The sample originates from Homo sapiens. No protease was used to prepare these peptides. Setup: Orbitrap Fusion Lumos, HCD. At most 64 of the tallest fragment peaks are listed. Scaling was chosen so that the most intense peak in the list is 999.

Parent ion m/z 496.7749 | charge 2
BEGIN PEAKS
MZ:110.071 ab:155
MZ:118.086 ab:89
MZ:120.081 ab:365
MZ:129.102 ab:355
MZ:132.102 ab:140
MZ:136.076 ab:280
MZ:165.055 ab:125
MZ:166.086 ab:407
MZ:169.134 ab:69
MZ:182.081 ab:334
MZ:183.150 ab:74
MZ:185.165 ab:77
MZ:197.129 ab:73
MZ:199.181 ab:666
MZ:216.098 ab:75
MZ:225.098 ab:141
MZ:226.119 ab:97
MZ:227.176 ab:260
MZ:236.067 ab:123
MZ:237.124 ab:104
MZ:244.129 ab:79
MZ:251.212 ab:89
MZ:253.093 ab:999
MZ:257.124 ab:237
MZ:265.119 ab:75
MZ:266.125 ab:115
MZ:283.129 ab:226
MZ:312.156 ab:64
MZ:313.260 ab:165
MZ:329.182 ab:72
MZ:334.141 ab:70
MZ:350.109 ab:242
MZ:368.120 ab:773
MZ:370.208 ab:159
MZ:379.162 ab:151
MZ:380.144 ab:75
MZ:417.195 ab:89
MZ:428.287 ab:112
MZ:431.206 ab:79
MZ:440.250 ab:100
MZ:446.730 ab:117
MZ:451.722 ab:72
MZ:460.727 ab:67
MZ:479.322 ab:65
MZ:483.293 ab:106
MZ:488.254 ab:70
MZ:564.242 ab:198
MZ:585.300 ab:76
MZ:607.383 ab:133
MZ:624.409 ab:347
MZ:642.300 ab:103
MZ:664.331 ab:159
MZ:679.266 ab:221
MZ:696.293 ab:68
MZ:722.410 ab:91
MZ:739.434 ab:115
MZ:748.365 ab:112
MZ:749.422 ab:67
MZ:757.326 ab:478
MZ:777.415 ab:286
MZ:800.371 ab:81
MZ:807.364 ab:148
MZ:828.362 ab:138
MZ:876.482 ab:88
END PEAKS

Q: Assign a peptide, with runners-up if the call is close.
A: LIAGQINTY 0.98

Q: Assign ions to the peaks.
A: imm(Y) at 136.076, y(1) at 182.081, a(2) at 199.181, b(2) at 227.176, AGQ internal at 257.124, y(2)-H2O at 265.119, y(2) at 283.129, INT internal at 329.182, IAGQ internal at 370.208, y(3)-H2O at 379.162, y(3)-NH3 at 380.144, b(5) at 483.293, p-NH3^2 at 488.254, y(7)-H2O at 748.365